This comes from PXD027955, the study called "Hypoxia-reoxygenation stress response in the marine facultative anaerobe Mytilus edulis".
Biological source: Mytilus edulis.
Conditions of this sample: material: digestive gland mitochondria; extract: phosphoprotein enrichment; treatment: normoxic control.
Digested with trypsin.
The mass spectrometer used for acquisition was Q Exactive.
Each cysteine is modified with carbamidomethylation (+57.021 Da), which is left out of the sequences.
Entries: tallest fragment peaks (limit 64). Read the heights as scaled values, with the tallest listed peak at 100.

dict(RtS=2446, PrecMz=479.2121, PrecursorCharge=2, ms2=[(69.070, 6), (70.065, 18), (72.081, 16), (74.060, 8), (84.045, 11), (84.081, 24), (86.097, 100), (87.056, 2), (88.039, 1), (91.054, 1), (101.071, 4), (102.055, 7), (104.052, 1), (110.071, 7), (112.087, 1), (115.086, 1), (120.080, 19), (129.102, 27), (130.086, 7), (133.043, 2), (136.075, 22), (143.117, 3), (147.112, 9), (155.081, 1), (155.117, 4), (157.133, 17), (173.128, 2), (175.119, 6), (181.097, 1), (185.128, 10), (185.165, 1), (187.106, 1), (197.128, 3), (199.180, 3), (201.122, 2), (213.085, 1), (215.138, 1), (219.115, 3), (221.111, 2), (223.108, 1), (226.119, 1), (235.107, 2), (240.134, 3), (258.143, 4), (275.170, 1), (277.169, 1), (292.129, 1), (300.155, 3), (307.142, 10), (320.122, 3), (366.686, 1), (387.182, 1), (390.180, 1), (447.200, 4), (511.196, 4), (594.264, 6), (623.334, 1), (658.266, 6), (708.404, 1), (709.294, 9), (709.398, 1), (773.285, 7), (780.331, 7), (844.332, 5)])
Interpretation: IADFGM(+15.99)CK - 99%
PTMs: oxidation on M6
Elemental formula: C40H64N10O13S2
Mass error: +0.1 ppm
Intensity explained: 64%
Bonds covered: 6 of 7
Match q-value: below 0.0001
Residues the ladder does not order: G5-M6
Labelled peaks:
84.08,immonium K-NH3
86.10,immonium L/I
88.04,immonium D
104.05,immonium M
120.08,immonium F
129.10,y1-H2O
130.09,y1-NH3
133.04,immonium C(cam)
147.11,y1
157.13,a2
185.13,b2
300.16,b3
307.14,y2
320.12,int. DFG
390.18,y3-CH4SO
447.20,y4-CH4SO
511.20,y4
594.26,y5-CH4SO
658.27,y5
709.29,y6-CH4SO
773.29,y6
780.33,y7-CH4SO
844.33,y7